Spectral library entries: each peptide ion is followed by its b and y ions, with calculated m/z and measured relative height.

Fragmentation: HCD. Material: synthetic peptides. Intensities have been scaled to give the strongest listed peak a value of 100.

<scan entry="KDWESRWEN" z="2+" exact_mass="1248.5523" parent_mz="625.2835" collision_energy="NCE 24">
<x>133.061 244.129 430.208 448.183 494.735 559.251 559.257 604.284 691.316 802.384 820.358 988.464 1006.438 1117.506 1121.465</x>
<I>47 38 11 7 8 100 100 12 31 11 23 6 58 13 74</I>
<ion>"y(1)" "b(2)" "b(3)" "y(3)" "b(7)(2+)" "b(4)" "b(8)(2+)" "y(4)" "y(5)" "b(6)" "y(6)" "b(7)" "y(7)" "b(8)" "y(8)"</ion>
</scan>

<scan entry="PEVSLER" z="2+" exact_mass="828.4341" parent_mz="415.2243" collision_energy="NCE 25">
<x>175.119 227.103 252.642 304.162 326.171 413.203 417.246 504.278 526.287 603.346 655.330 732.389</x>
<I>8 55 1 3 9 1 5 42 1 100 1 68</I>
<ion>"y(1)" "b(2)" "y(4)(2+)" "y(2)" "b(3)" "b(4)" "y(3)" "y(4)" "b(5)" "y(5)" "b(6)" "y(6)"</ion>
</scan>

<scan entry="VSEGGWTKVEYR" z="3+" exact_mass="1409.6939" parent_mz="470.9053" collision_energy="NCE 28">
<x>175.119 187.108 338.182 347.698 398.222 467.225 491.261 519.772 548.283 566.293 612.804 656.320 694.388 795.436 845.415 981.515 1038.537 1095.558</x>
<I>2 8 11 1 2 4 3 4 29 7 40 100 6 9 1 1 1 2</I>
<ion>"y(1)" "b(2)" "y(2)" "y(5)(2+)" "y(6)(2+)" "y(3)" "y(7)(2+)" "y(8)(2+)" "y(9)(2+)" "y(4)" "y(10)(2+)" "y(11)(2+)" "y(5)" "y(6)" "b(8)" "y(7)" "y(8)" "y(9)"</ion>
</scan>

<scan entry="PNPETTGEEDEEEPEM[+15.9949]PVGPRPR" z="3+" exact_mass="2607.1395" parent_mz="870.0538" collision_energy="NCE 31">
<x>212.103 272.172 389.738 438.198 463.255 576.303 640.824 705.346 769.867 826.358 827.380 891.902 956.423 984.934 1035.458 1085.981 1150.503 1199.029 1256.051 1538.727</x>
<I>100 4 2 6 4 10 4 6 18 4 6 9 6 23 19 33 10 68 6 7</I>
<ion>"b(2)" "y(2)" "y(7)(2+)" "b(4)" "y(8)(2+)" "y(10)(2+)" "y(11)(2+)" "y(12)(2+)" "y(13)(2+)" "b(8)" "y(14)(2+)" "y(15)(2+)" "y(16)(2+)" "y(17)(2+)" "y(18)(2+)" "y(19)(2+)" "y(20)(2+)" "y(21)(2+)" "y(22)(2+)" "y(13)"</ion>
</scan>

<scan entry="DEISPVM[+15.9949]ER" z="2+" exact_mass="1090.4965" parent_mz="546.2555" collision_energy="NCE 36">
<x>175.119 245.077 275.636 304.162 324.163 358.161 367.679 424.221 445.193 451.197 550.265 647.318 734.350 847.434</x>
<I>10 100 1 3 33 9 5 1 4 7 8 55 60 13</I>
<ion>"y(1)" "b(2)" "y(4)(2+)" "y(2)" "y(5)(2+)" "b(3)" "y(6)(2+)" "y(7)(2+)" "b(4)" "y(3)" "y(4)" "y(5)" "y(6)" "y(7)"</ion>
</scan>

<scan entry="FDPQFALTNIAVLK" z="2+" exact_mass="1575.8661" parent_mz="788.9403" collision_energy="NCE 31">
<x>147.113 260.197 263.103 359.265 360.155 430.302 436.284 488.214 543.386 609.366 635.282 657.429 657.893 706.320 715.406 758.477 819.404 871.561 920.451 942.598 1034.494 1089.667 1147.578 1217.725 1314.778</x>
<I>8 16 6 8 2 10 1 9 3 3 10 9 100 6 2 26 3 27 1 42 1 57 1 7 5</I>
<ion>"y(1)" "y(2)" "b(2)" "y(3)" "b(3)" "y(4)" "y(8)(2+)" "b(4)" "y(5)" "y(11)(2+)" "b(5)" "y(6)" "y(12)(2+)" "b(6)" "y(13)(2+)" "y(7)" "b(7)" "y(8)" "b(8)" "y(9)" "b(9)" "y(10)" "b(10)" "y(11)" "y(12)"</ion>
</scan>

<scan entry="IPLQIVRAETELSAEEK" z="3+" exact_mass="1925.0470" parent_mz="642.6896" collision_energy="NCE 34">
<x>147.113 211.144 276.155 324.228 405.198 452.287 476.235 563.267 625.859 631.815 676.351 681.349 682.401 737.891 801.920 805.394 858.462 906.441 906.989 1106.521 1250.710</x>
<I>18 32 22 2 6 4 6 14 7 5 9 20 3 38 100 3 77 6 49 3 5</I>
<ion>"y(1)" "b(2)" "y(2)" "b(3)" "y(3)" "b(4)" "y(4)" "y(5)" "b(11)(2+)" "y(11)(2+)" "y(6)" "y(12)(2+)" "b(12)(2+)" "y(13)(2+)" "y(14)(2+)" "y(7)" "y(15)(2+)" "y(8)" "y(16)(2+)" "y(10)" "b(11)"</ion>
</scan>

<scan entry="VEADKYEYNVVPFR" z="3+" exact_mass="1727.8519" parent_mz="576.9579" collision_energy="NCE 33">
<x>175.119 210.124 229.118 259.658 300.155 322.187 415.182 418.195 419.240 499.727 518.309 543.277 556.748 606.283 617.377 657.846 706.341 715.359 731.420 750.878 815.399 835.383 894.483 998.447 1023.526 1112.490 1186.589 1211.558</x>
<I>17 9 32 1 2 3 2 1 100 2 50 2 4 2 22 8 4 3 21 9 7 7 16 7 18 10 18 4</I>
<ion>"y(1)" "y(3)(2+)" "b(2)" "y(4)(2+)" "b(3)" "y(2)" "b(4)" "b(7)(2+)" "y(3)" "b(8)(2+)" "y(4)" "b(5)" "b(9)(2+)" "b(10)(2+)" "y(5)" "y(10)(2+)" "b(6)" "y(11)(2+)" "y(6)" "y(12)(2+)" "y(13)(2+)" "b(7)" "y(7)" "b(8)" "y(8)" "b(9)" "y(9)" "b(10)"</ion>
</scan>

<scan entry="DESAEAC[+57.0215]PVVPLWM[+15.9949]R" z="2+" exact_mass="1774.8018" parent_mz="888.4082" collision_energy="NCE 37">
<x>175.119 245.077 322.154 332.109 403.146 508.234 532.189 603.226 718.370 817.439 916.507 1013.560 1173.591 1244.628 1373.670</x>
<I>22 68 7 32 19 7 20 17 100 14 3 77 18 15 3</I>
<ion>"y(1)" "b(2)" "y(2)" "b(3)" "b(4)" "y(3)" "b(5)" "b(6)" "y(5)" "y(6)" "y(7)" "y(8)" "y(9)" "y(10)" "y(11)"</ion>
</scan>

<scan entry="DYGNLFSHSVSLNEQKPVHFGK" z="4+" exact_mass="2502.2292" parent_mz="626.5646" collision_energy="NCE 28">
<x>147.113 204.134 279.098 336.119 351.203 488.262 569.637 592.315 598.648 647.671 684.383 685.365 692.373 723.380 742.387 785.423 853.952 897.468 910.434 971.003 1027.545 1069.579</x>
<I>8 4 13 3 5 3 5 3 6 16 13 12 8 13 100 12 4 7 3 5 3 3</I>
<ion>"y(1)" "y(2)" "b(2)" "b(3)" "y(3)" "y(4)" "y(15)(3+)" "y(10)(2+)" "y(16)(3+)" "y(17)(3+)" "y(6)" "y(18)(3+)" "y(12)(2+)" "y(19)(3+)" "y(20)(3+)" "y(14)(2+)" "y(15)(2+)" "y(16)(2+)" "b(16)(2+)" "y(17)(2+)" "y(18)(2+)" "y(9)"</ion>
</scan>

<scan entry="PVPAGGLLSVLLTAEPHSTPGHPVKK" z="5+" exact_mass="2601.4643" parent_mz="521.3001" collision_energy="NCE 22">
<x>147.113 197.128 395.556 462.249 475.775 479.261 495.932 533.626 571.321 592.345 592.830 604.344 633.355 657.352 671.049 692.870 705.429 743.394 792.461 799.936 856.478 891.530</x>
<I>3 19 9 19 6 13 68 100 51 51 18 11 23 5 5 30 13 75 11 35 22 14</I>
<ion>"y(1)" "b(2)" "y(11)(3+)" "y(13)(3+)" "y(9)(2+)" "b(6)" "y(14)(3+)" "y(15)(3+)" "y(16)(3+)" "b(7)" "y(11)(2+)" "y(17)(3+)" "y(18)(3+)" "y(12)(2+)" "y(19)(3+)" "y(13)(2+)" "b(8)" "y(14)(2+)" "b(9)" "y(15)(2+)" "y(16)(2+)" "b(10)"</ion>
</scan>

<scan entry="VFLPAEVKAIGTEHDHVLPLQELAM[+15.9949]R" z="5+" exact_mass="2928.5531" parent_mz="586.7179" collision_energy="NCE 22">
<x>175.119 197.099 247.144 253.641 318.163 322.154 360.228 382.192 393.191 487.260 506.276 543.802 582.305 615.328 635.318 653.023 657.361 685.374 723.069 756.429 763.377 765.755 808.769 825.100 857.451 872.954 876.461 922.489 973.514 979.031 1084.099</x>
<I>5 1 71 10 6 10 22 22 67 33 52 2 10 17 100 74 2 19 31 4 27 14 22 2 9 5 3 6 3 15 3</I>
<ion>"y(1)" "y(3)(2+)" "b(2)" "y(4)(2+)" "y(5)(2+)" "y(2)" "b(3)" "y(6)(2+)" "y(3)" "y(8)(2+)" "y(4)" "y(9)(2+)" "b(16)(3+)" "b(17)(3+)" "y(5)" "b(18)(3+)" "b(6)" "b(19)(3+)" "b(20)(3+)" "b(7)" "y(6)" "b(21)(3+)" "b(22)(3+)" "y(22)(3+)" "y(23)(3+)" "b(16)(2+)" "y(7)" "b(17)(2+)" "y(8)" "b(18)(2+)" "b(20)(2+)"</ion>
</scan>